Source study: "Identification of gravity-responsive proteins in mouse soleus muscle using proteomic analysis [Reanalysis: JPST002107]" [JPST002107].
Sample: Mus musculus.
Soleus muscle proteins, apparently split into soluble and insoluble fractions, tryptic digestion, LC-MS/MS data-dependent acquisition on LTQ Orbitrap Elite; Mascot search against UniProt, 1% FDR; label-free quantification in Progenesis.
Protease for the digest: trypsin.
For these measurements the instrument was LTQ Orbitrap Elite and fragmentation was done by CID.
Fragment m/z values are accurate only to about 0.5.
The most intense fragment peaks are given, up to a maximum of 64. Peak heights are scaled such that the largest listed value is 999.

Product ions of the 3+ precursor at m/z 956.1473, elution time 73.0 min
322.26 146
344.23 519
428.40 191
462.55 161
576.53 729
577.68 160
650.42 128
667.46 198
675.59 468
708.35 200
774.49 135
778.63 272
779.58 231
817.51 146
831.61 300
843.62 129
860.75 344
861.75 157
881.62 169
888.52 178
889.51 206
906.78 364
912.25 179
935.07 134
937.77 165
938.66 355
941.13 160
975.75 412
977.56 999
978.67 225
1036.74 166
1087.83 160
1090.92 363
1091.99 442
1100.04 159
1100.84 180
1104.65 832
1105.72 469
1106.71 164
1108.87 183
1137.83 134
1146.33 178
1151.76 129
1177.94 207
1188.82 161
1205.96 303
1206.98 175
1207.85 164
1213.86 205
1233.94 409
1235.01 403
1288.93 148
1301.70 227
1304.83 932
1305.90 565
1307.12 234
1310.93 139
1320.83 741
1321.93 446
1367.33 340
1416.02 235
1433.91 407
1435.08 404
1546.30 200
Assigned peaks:
y4 462.55
y5 576.53
y6 675.59
y14++ 831.61
y20++ 1177.94
b6 650.42
b7 778.63
b8 906.78
b9 977.56
b10 1090.92
b11 1205.96
b12 1320.83
b16++ 881.62
b20++ 1146.33
y7-H2O 843.62
y11-NH3 1288.93
b11-NH3 1188.82
b19-H2O++ or y9-H2O 1087.83
y12 or b13 1433.91
y5 13C 577.68
b9 13C 978.67
b11 13C 1206.98
b12 13C 1321.93
First choice: ALQEAHQQALDDLQAEEDK[Carboxymethyl]VNTLTK (confidence 70%); other (confidence 30%)
Observed mass: 2865.420 Da